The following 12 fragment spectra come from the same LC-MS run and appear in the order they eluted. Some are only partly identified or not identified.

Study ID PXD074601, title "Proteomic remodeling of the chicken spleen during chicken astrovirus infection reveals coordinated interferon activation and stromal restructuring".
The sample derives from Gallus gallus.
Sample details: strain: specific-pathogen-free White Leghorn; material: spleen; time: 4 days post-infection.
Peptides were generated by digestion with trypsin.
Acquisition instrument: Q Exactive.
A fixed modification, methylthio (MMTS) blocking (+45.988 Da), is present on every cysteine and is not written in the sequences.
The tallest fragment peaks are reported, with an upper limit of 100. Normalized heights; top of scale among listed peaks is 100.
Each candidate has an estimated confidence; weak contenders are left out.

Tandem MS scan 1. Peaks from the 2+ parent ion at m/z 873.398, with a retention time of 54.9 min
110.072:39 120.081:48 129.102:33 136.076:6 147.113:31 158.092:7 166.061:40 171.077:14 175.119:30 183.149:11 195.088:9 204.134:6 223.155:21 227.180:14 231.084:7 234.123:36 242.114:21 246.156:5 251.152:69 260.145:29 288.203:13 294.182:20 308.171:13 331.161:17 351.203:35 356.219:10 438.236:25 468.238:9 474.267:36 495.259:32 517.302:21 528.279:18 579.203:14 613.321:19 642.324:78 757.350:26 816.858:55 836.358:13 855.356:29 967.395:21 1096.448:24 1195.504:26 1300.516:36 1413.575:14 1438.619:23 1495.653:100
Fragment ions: y1 +R = 175.119 | y7 = 836.358 | y8 +M = 967.395 | y9 +E = 1096.448 | y10 +V = 1195.504 | y13 +GSV = 1438.619 | y14 +G = 1495.653 | y15 2+ +H = 816.858 | b2 +IH = 251.152 | b3 +G = 308.171 | y1-NH3 = 158.092 | a2 = 223.155 | imm(H) = 110.072
Peptide call: IHGGSVVEMQGDEMTR [0.99]
Matched intensity: 37% | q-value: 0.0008

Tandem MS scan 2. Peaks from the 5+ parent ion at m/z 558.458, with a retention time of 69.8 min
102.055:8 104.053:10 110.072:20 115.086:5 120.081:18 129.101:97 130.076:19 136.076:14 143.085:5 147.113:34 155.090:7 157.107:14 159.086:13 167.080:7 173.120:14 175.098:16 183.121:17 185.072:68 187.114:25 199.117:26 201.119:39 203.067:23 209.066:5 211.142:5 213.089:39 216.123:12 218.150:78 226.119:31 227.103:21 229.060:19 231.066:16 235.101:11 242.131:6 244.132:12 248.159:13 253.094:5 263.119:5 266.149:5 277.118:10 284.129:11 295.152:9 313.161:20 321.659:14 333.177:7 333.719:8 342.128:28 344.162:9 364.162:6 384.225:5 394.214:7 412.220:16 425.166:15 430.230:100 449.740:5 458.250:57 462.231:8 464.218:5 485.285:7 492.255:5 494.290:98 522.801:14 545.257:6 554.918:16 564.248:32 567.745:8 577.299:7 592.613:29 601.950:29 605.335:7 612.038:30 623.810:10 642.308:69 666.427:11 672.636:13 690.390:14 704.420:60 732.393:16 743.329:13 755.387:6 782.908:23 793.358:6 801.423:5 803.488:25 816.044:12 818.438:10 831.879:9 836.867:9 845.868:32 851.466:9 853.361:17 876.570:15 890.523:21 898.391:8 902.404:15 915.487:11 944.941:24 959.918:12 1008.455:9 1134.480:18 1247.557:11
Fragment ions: y1 +K = 147.113 | y2 +A = 218.150 | y3 +D = 333.177 | y4 +P = 430.230 | y5 +D = 545.257 | y6 +P = 642.308 | y6 2+ = 321.659 | y7 +I = 755.387 | y16 2+ = 944.941 | y1-H2O = 129.101 | y4-H2O = 412.220 | internal-DPE = 342.128 | internal-PEH = 364.162 | internal-PDPD = 425.166 | internal-KPEH = 492.255 | imm(E) = 102.055 | imm(H) = 110.072
Peptide call: IDDPEDSKPEDWDKPEHIPDPDAK [0.90]
Matched intensity: 28% | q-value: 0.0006

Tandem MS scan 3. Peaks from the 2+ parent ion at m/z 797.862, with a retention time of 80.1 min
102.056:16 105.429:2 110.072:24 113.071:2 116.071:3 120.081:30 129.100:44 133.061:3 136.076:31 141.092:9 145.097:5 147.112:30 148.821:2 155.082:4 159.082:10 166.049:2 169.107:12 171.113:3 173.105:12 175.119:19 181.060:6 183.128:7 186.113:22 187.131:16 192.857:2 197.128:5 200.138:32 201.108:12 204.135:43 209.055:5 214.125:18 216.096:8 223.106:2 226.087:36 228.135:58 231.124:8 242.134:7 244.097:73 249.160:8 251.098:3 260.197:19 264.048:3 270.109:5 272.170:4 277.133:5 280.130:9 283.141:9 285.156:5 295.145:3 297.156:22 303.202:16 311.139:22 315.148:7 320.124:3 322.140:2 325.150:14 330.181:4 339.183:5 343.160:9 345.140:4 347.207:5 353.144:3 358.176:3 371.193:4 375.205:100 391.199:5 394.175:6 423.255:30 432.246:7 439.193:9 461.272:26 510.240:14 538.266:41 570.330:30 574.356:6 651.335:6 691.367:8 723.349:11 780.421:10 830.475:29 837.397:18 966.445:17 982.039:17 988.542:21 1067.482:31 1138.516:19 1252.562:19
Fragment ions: y1 +K = 147.112 | y2 +G = 204.135 | y3 +V = 303.202 | y5 +SA = 461.272 | y6 +I = 574.356 | y7 +C = 723.349 | y8 +N = 837.397 | y9 +E = 966.445 | y10 +T = 1067.482 | y11 +A = 1138.516 | y12 +N = 1252.562 | b2 +EN = 244.097 | b3 +V = 343.160 | b3-H2O = 325.150 | b4-H2O = 439.193 | a1 = 102.056 | a2 = 216.096 | internal-AVG = 228.135 | internal-VNA = 285.156 | internal-TEN = 345.140
Peptide call: ENVNATENCISAVGK [0.99]
Matched intensity: 33% | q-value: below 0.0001

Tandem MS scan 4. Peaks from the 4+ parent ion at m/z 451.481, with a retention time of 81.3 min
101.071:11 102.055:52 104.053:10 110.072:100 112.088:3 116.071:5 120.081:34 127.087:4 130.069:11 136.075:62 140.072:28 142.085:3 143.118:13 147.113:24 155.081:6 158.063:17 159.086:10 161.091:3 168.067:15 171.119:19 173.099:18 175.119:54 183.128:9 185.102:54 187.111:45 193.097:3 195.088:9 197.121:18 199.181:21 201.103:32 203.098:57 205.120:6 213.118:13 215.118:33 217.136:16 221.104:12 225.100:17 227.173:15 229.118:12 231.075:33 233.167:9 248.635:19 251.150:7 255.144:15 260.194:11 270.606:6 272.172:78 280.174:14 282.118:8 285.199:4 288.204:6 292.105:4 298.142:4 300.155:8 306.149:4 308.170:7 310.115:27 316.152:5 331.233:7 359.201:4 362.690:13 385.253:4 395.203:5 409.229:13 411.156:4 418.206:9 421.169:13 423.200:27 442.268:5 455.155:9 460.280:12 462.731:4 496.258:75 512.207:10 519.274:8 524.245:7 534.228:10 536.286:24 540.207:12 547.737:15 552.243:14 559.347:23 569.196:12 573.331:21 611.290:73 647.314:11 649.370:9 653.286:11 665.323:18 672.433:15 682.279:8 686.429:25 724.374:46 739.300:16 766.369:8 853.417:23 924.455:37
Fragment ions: y1 +R = 175.119 | y2 +P = 272.172 | y3 +H = 409.229 | y3 2+ = 205.120 | y4 +S = 496.258 | y4 2+ = 248.635 | y5 +D = 611.290 | y5 2+ = 306.149 | y6 +L = 724.374 | y6 2+ = 362.690 | y7 +E = 853.417 | y8 +A = 924.455 | y8 2+ = 462.731 | y9 2+ +I = 519.274 | b5 = 540.207 | b5 2+ = 270.606 | b6 +L = 653.286 | b7 +L = 766.369 | y2-NH3 = 255.144 | y7-H2O 2+ = 418.206 | a5 = 512.207 | internal-LDS-H2O = 298.142 | internal-GHL = 308.170 | internal-DGH = 310.115 | internal-LDS = 316.152 | internal-DGHL = 423.200 | imm(E) = 102.055 | imm(H) = 110.072 | imm(R-NH3) = 112.088
Peptide call: TEDGHLLIAELDSHPR [0.99]
Matched intensity: 42% | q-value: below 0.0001

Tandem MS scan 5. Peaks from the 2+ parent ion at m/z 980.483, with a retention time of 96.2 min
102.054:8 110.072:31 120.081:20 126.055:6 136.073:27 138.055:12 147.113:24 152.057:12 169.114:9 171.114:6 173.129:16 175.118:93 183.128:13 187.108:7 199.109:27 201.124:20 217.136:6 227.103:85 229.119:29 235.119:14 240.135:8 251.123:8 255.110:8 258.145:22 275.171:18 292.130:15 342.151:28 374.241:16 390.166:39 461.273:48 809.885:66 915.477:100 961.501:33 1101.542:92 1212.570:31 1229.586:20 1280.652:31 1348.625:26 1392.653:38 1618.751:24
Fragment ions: y1 +K = 147.113 | y2 +Q = 275.171 | y3 +V = 374.241 | y4 +S = 461.273 | y8 = 915.477 | y10 +GE = 1101.542 | y11 +Q = 1229.586 | y12 +Y = 1392.653 | y14 +PE = 1618.751 | y14 2+ = 809.885 | b2 +ID = 229.119 | y2-NH3 = 258.145 | y11-NH3 = 1212.570 | a2 = 201.124 | internal-SV = 187.108 | internal-PE-CO = 199.109 | internal-PE = 227.103 | internal-YQ = 292.130 | internal-PEY = 390.166 | imm(E) = 102.054
Peptide call: IDLPEYQGEPDEISVQK [0.99]
Matched intensity: 64% | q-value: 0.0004

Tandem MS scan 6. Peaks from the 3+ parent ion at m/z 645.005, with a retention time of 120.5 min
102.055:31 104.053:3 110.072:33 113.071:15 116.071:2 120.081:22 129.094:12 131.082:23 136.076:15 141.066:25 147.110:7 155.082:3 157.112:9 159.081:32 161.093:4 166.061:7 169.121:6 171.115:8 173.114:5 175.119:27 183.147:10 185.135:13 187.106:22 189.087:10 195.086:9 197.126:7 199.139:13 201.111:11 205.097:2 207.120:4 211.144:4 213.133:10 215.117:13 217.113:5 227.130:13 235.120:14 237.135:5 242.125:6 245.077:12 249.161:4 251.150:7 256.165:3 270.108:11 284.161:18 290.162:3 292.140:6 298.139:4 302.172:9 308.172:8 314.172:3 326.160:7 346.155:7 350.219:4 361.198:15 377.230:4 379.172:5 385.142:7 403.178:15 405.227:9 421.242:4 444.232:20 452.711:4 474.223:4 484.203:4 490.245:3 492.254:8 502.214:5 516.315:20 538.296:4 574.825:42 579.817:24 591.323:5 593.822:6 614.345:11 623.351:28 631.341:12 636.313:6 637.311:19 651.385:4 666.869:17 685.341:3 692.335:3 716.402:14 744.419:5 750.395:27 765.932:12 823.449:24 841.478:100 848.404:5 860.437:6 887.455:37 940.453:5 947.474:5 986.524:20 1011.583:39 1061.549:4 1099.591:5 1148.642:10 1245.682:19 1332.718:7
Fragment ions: y1 +R = 175.119 | y4 +LLD = 516.315 | y5 +D = 631.341 | y6 +L = 744.419 | y7 +P = 841.478 | y7 2+ = 421.242 | y9 +GI = 1011.583 | y10 +H = 1148.642 | y10 2+ = 574.825 | y11 2+ +P = 623.351 | y12 +S = 1332.718 | y12 2+ = 666.869 | y13 2+ +V = 716.402 | y14 2+ +V = 765.932 | y15 2+ +D = 823.449 | b5 = 502.214 | y11-H2O 2+ = 614.345 | b2-H2O = 141.066 | b3-H2O = 270.108 | b5-H2O = 484.203 | b9-H2O 2+ = 452.711 | a2 = 131.082 | internal-GI = 171.115 | internal-IP-CO = 183.147 | internal-VS = 187.106 | internal-HG = 195.086 | internal-IP = 211.144 | internal-PH = 235.120 | internal-ED = 245.077 | internal-VSP = 284.161 | internal-PHG = 292.140 | internal-HGI = 308.172 | internal-DVV = 314.172 | internal-SPHG = 379.172 | internal-PHGI = 405.227 | imm(E) = 102.055 | imm(H) = 110.072
Peptide call: GTEDVVSPHGIPLDLLDR [0.99]
Matched intensity: 52% | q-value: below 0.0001
Looks chimeric with: TSIVHLFEWR (2+), giving b2 = 189.087 | b3 = 302.172 | y2 = 361.198 | b5 = 538.296 | y4 = 637.311 | b6 = 651.385 | y5 = 750.395 | y6 = 887.455 | y7 = 986.524

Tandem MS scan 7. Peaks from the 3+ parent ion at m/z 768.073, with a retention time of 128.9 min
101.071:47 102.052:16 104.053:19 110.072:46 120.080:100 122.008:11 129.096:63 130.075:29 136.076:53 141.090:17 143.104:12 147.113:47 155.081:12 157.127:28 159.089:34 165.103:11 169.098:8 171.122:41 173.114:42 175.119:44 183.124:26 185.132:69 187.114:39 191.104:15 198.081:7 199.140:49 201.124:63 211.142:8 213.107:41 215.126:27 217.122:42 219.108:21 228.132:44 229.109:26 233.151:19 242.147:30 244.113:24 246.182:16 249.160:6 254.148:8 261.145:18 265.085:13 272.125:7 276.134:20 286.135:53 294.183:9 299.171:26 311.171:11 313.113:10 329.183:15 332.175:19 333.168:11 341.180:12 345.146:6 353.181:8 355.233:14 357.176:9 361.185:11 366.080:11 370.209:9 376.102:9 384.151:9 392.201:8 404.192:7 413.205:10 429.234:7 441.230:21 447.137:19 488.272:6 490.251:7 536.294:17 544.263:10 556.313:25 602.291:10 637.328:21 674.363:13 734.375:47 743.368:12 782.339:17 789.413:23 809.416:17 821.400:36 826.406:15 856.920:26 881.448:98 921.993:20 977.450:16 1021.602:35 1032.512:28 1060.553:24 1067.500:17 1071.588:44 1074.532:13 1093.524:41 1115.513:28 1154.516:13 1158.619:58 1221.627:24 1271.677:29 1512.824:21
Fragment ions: y1 +K = 147.113 | y2 +V = 246.182 | y9 = 1071.588 | y9 2+ = 536.294 | y10 +S = 1158.619 | y11 +I = 1271.677 | y14 +GAL = 1512.824 | b3 +LDG = 286.135 | b4 +A = 357.176 | a2 = 201.124 | a4 = 329.183 | internal-GAL = 242.147 | internal-GALI = 355.233 | internal-QGAL = 370.209 | internal-AFQG = 404.192 | internal-DSLL = 429.234 | imm(Q) = 101.071 | imm(H) = 110.072 | imm(F) = 120.080 | imm(Y) = 136.076
Peptide call: LDGASAFQGALISPHYDSLLVK [0.90]
Matched intensity: 28% | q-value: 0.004

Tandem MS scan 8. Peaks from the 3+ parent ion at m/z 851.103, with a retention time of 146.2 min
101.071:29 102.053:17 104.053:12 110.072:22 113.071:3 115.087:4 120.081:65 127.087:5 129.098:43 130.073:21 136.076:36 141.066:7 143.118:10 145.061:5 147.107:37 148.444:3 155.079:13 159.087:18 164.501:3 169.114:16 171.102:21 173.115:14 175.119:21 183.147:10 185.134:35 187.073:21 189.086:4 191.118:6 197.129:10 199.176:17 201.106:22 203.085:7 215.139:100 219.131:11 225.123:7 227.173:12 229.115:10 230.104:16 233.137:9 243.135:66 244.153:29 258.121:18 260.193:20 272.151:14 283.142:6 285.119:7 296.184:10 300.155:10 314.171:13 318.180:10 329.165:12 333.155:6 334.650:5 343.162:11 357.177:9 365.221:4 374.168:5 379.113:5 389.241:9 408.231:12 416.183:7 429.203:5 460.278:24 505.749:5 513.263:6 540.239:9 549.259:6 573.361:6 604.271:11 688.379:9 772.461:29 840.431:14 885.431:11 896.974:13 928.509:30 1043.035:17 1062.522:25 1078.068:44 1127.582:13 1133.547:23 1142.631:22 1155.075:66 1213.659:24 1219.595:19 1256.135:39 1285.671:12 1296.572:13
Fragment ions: y2 +LK = 260.193 | y3 +E = 389.241 | y4 +A = 460.278 | y5 +I = 573.361 | y7 +AQ = 772.461 | y10 +ELQ = 1142.631 | y11 +A = 1213.659 | y21 2+ = 1155.075 | y22 2+ +E = 1219.595 | b2 +LE = 243.135 | b3 +G = 300.155 | b4 +E = 429.203 | b2-H2O = 225.123 | b10-H2O 2+ = 540.239 | b11-H2O 2+ = 604.271 | a2 = 215.139 | internal-IAE = 314.171 | imm(Q) = 101.071 | imm(H) = 110.072
Peptide call: LEGESSDLHEQIAELQAQIAELK [0.99]
Matched intensity: 33% | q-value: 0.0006

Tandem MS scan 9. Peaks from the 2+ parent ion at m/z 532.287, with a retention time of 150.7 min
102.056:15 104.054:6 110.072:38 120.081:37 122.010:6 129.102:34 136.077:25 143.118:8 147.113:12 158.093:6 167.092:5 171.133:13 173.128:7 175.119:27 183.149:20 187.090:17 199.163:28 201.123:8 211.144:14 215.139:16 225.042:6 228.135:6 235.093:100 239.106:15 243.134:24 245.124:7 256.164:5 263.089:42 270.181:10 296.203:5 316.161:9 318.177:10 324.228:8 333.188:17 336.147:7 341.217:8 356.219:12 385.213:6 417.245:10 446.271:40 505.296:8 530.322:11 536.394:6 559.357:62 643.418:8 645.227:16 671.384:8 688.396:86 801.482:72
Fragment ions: y1 +R = 175.119 | y3 +AS = 333.188 | y4 +L = 446.271 | y5 +I = 559.357 | y6 +E = 688.396 | y7 +I = 801.482 | b2 +CL = 263.089 | y1-NH3 = 158.093 | y2-NH3 = 245.124 | y3-NH3 = 316.161 | a1 = 122.010 | a2 = 235.093 | internal-IE-CO = 215.139 | internal-IE = 243.134 | internal-LIE = 356.219 | imm(E) = 102.056
Peptide call: CLIEILASR [0.99]
Matched intensity: 56% | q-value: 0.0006

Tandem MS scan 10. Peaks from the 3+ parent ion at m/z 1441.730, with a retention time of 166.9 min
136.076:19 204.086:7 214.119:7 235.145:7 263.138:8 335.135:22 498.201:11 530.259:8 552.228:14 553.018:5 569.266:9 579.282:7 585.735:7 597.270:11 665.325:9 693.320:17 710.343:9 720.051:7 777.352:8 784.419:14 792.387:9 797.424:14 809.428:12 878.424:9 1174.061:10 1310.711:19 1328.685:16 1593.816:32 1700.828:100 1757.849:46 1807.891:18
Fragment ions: y7 = 784.419 | y12 = 1310.711 | y15 +PAD = 1593.816 | y15 2+ = 797.424 | y31 2+ = 1700.828 | y32 2+ +N = 1757.849 | b2 +VY = 263.138 | b5 +GNY = 597.270 | b6 +L = 710.343 | b7 +V = 809.428 | b6-NH3 = 693.320 | b7-NH3 = 792.387 | a2 = 235.145 | a5 = 569.266 | internal-VN = 214.119 | internal-YGN = 335.135 | imm(Y) = 136.076
Peptide call: VYGNYLVNPESGYNVSLLYDLENLPADKDAIVHQAGMLK [0.60]; other [0.40]

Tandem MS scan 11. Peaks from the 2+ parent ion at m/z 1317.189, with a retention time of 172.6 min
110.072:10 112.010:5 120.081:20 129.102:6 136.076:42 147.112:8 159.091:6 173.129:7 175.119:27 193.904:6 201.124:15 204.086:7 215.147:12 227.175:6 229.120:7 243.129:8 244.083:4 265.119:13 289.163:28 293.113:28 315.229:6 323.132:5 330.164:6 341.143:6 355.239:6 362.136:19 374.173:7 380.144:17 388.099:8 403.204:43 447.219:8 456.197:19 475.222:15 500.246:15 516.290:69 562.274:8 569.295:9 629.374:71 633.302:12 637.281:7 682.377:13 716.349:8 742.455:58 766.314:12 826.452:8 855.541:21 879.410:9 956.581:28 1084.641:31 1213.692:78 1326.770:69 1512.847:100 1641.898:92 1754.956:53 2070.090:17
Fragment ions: y1 +R = 175.119 | y2 +N = 289.163 | y3 +N = 403.204 | y4 +L = 516.290 | y5 +I = 629.374 | y6 +I = 742.455 | y7 +I = 855.541 | y8 +T = 956.581 | y9 +Q = 1084.641 | y10 +E = 1213.692 | y11 +I = 1326.770 | y12 +W = 1512.847 | y13 +E = 1641.898 | y14 +L = 1754.956 | y17 +SDL = 2070.090 | b2 +YE = 293.113 | b3 +S = 380.144 | b7 = 766.314 | b8 +L = 879.410 | b3-H2O = 362.136 | b4-H2O = 475.222 | a2 = 265.119 | internal-SL-CO = 173.129 | internal-SL = 201.124 | internal-LL = 227.175 | internal-DL = 229.120 | internal-ESL = 330.164 | imm(Y) = 136.076 | imm(W) = 159.091
Peptide call: YESLASDLLEWIEQTIIILNNR [0.99]
Matched intensity: 81% | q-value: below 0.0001

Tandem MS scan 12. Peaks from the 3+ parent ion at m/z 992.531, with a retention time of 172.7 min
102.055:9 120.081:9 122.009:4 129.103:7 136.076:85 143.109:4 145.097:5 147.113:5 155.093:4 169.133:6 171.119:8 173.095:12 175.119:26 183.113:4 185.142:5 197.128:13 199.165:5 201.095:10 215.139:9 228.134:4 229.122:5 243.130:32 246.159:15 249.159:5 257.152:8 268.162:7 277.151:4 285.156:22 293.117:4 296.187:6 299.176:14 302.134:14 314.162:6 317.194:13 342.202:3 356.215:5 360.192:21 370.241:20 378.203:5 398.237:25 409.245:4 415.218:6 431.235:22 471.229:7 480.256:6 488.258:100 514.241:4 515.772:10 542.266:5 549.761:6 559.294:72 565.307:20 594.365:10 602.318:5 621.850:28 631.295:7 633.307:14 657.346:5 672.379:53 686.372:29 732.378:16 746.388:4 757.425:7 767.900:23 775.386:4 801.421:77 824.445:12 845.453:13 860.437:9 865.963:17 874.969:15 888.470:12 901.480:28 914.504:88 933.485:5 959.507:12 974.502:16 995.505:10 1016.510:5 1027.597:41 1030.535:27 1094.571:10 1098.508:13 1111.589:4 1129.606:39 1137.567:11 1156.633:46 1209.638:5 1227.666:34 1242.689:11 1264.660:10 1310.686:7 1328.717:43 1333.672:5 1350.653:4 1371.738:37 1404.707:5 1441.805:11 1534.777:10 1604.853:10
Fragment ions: y1 +R = 175.119 | y2 +A = 246.159 | y3 +A = 317.194 | y4 +N = 431.235 | y5 +G = 488.258 | y6 +A = 559.294 | y7 +L = 672.379 | y8 +E = 801.421 | y9 +L = 914.504 | y10 +I = 1027.597 | y11 +E = 1156.633 | y12 +A = 1227.666 | y13 +T = 1328.717 | y14 +L = 1441.805 | y15 +Y = 1604.853 | b5 = 398.237 | b7 +PV = 594.365 | b8 +Y = 757.425 | b9 +M = 888.470 | b10 +A = 959.507 | b11 +A = 1030.535 | b12 +V = 1129.606 | b13 +L = 1242.689 | b14 +E = 1371.738 | b15 +Y = 1534.777 | y5-NH3 = 471.229 | y6-NH3 = 542.266 | b12-H2O = 1111.589 | internal-PV-CO = 169.133 | internal-PV = 197.128 | internal-LT = 215.139 | internal-VGA = 228.134 | internal-GVGA = 285.156 | internal-TAE = 302.134 | internal-VLE = 342.202 | internal-PVY = 360.192 | internal-YLT = 378.203 | internal-LTAE = 415.218 | internal-PVYMAA = 633.307 | imm(E) = 102.055 | imm(Y) = 136.076
Peptide call: IGVGAPVYMAAVLEYLTAEILELAGNAAR [0.99]
Matched intensity: 65% | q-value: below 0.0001
Looks chimeric with: MPDGLAALEEAYCAVEGIVTEVEQYVK (3+), giving y1 = 147.113 | y3 = 409.245 | y8 = 995.505 | y9 = 1094.571 | b11 = 1098.508